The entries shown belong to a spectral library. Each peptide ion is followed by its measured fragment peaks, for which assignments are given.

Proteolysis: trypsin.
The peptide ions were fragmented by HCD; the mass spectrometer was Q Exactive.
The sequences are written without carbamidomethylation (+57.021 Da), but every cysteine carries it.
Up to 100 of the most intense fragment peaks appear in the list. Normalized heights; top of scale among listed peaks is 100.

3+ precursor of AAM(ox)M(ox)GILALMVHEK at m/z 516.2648
110.071  22.1 (Imm-H)
111.043  6.9
115.086  10.6 (a2+)
120.074  7.1
120.080  100.0
123.080  20.2
123.116  7.9
124.409  7.3
129.102  41.0 (y1-H2O+)
130.065  8.6
130.086  10.4 (y1-NH3+)
132.080  7.5
136.075  33.4
143.081  13.5 (b2+)
143.117  10.9
147.112  24.5 (y1+)
157.133  39.1
158.091  9.9
158.117  68.4
159.091  22.6
165.089  11.2
169.085  14.9
169.133  8.2
171.113  8.5
173.128  13.6
175.118  24.5
183.112  9.0
185.127  37.3
187.144  8.9
199.179  27.7
201.123  14.4
216.122  19.4
233.164  15.4
256.641  9.9 (y4++)
267.108  24.5
272.173  18.8
284.193  12.0
288.204  11.0
295.078  10.6
298.210  17.6 (internal ILA)
302.157  9.9
359.201  11.6
366.172  12.3
413.212  66.7 (y3+)
475.234  13.9
494.174  18.6 (b5+)
494.270  11.1 (y4-H2O+)
497.209  16.0
501.500  11.6
507.259  20.3
512.279  41.5 (y4+)
543.254  17.2 (b6-CH4SO+)
555.823  16.7 (y10++)
579.266  22.1
585.305  15.7
607.253  41.0 (b6+)
620.342  41.5
643.319  61.1 (y5+)
665.393  14.3
680.864  16.0
720.340  19.3 (b7+)
730.419  25.9
733.427  40.1
756.405  51.7 (y6+)
827.437  48.5 (y7+)
846.505  38.0
886.418  16.1
940.535  18.3 (y8+)
999.497  16.3
Posterior probability: 0.99